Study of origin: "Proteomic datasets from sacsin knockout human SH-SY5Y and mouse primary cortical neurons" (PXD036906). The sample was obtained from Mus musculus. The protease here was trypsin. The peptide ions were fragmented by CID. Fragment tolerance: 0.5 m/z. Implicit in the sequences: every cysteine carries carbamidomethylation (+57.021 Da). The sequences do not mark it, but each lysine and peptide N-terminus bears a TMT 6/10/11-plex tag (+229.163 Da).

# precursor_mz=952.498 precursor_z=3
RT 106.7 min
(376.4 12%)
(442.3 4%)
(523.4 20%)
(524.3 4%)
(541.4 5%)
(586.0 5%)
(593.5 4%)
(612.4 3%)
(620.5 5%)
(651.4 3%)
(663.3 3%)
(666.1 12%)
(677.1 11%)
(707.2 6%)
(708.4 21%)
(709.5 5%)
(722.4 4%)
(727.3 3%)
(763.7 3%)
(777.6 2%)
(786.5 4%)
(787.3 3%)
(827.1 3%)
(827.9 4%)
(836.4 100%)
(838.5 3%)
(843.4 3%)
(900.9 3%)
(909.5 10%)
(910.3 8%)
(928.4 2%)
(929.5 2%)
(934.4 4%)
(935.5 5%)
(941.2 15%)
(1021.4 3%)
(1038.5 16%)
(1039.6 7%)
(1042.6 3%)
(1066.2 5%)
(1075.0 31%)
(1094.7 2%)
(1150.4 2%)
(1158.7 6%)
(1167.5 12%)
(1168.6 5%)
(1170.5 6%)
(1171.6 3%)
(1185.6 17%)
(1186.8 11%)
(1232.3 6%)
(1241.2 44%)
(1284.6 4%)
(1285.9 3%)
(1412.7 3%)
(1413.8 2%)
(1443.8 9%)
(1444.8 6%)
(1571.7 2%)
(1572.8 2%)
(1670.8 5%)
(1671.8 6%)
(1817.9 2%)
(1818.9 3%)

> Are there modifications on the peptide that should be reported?
No reportable modification.

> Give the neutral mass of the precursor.
Computed: 2854.472 Da. Method: (m/z − 1.00728) × 3.

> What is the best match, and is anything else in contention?
IVVADSNNQCIQVFSNEGQFK
Probability: 99%

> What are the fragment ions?
y1: 376.4
b2: 442.3
y2: 523.4
y2 iso1: 524.3
b3: 541.4
y8^2+: 593.5
b4: 612.4
y3: 651.4
b10^2+: 666.1
y10^2+: 707.2
y4: 708.4
b11^2+: 722.4
y11^2+: 763.7
b13-18^2+: 827.1
b13^2+: 836.4
y12^2+: 843.4
b14^2+: 909.5
b7: 928.4
b7 iso1: 929.5
y6-17: 934.4
y7: 1038.5
y7 iso1: 1039.6
b8: 1042.6
b17^2+: 1075.0
b19^2+ or y8-18: 1167.5
b9: 1170.5
b9 iso1: 1171.6
y8: 1185.6
y8 iso1: 1186.8
y9: 1284.6
y10: 1412.7
y10 iso1: 1413.8
b11: 1443.8
b11 iso1: 1444.8
b12: 1571.7
b12 iso1: 1572.8
b13: 1670.8
b13 iso1: 1671.8
b14: 1817.9
b14 iso1: 1818.9

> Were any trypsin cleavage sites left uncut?
Count: 0.